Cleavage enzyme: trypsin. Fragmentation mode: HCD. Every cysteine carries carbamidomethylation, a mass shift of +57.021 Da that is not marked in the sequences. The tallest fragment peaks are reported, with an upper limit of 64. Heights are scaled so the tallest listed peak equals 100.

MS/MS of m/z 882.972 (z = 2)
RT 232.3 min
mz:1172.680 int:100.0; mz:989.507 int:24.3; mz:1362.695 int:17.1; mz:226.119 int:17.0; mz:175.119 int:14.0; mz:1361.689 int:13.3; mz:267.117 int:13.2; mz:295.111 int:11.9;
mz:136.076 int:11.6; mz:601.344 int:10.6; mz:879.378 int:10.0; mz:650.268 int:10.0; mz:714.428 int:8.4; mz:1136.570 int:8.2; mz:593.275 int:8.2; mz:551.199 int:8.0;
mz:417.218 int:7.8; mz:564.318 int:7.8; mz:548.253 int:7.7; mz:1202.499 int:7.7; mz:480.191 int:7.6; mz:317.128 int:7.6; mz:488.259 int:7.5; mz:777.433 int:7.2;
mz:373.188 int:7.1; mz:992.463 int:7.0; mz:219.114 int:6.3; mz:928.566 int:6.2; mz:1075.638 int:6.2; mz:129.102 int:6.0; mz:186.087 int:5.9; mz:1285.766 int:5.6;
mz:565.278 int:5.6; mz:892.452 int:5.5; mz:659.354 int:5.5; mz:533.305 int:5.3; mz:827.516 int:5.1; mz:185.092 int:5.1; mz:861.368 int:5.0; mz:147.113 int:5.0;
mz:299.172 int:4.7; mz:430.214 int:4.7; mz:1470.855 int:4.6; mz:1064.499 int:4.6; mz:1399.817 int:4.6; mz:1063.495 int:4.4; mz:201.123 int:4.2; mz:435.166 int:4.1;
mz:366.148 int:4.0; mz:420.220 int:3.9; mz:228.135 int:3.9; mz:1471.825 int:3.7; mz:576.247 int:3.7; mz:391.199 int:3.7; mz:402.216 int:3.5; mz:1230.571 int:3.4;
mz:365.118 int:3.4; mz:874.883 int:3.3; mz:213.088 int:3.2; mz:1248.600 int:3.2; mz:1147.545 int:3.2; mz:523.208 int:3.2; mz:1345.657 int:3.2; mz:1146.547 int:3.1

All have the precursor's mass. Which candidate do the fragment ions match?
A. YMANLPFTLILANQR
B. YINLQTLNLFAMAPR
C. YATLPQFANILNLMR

Select A (YMANLPFTLILANQR). Tally of matched b and y ions: 16 for A, 2 for B and 2 for C.

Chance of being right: 90%
Peak identities:
  1172.680 y10+
  175.119 y1+
  267.117 a2+
  295.111 b2+
  136.076 Imm-Y
  601.344 y5+
  714.428 y6+
  593.275 b5+
  417.218 y3+
  480.191 b4+
  317.128 int. MAN
  488.259 y4+
  928.566 y8+
  1075.638 y9+
  186.087 int. AN
  1285.766 y11+
  565.278 a5+
  827.516 y7+
  299.172 int. ANL
  430.214 int. MANL
  1470.855 y13+
  1399.817 y12+
  366.148 b3+
  228.135 int. NL
  576.247 b5-NH3+